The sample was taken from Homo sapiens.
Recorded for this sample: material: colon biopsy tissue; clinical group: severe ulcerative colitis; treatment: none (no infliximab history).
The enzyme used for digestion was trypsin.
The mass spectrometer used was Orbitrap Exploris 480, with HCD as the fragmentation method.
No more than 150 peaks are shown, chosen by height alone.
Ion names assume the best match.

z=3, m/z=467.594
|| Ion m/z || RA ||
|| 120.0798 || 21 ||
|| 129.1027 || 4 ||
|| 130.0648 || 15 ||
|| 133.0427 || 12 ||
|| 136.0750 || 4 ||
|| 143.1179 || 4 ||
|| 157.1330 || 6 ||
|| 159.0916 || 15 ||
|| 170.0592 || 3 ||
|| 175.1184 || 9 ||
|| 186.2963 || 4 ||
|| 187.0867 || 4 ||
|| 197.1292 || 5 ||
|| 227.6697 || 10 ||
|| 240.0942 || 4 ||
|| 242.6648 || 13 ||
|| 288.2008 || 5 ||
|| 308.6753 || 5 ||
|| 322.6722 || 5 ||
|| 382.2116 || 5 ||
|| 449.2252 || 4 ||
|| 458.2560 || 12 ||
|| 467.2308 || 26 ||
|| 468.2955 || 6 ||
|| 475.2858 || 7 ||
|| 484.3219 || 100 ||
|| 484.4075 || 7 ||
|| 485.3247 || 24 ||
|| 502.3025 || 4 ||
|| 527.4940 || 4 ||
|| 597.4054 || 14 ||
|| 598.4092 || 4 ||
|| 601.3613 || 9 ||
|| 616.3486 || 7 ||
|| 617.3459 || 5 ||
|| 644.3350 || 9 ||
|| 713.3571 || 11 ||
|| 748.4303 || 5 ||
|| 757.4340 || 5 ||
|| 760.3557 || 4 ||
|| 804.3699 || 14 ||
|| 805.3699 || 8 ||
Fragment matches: 175.1184 [y1] | 288.2008 [y2] | 484.3219 [y4] | 242.6648 [y4(2+)] | 597.4054 [y5] | 757.4340 [y6] | 458.2560 [b4] | 644.3350 [b5] | 322.6722 [b5(2+)] | 804.3699 [b6] | 197.1292 [internal-PV] | 133.0427 [immonium C(cam)] | 159.0916 [immonium W] | 485.3247 [y4 iso1] | 598.4092 [y5 iso1] | 805.3699 [b6 iso1]
Possible sequences:
1) KETVWC[+57.0215]LPVLR (prob. 99%)
Modified residues: carbamidomethylation on C6; Formula: C64H105N17O16S; Monoisotopic mass: 1399.7646 Da; Bond coverage: 6 of 10; Neutral mass: 1399.760 Da; Residues whose order the peaks leave open: K1-V4, P8-V9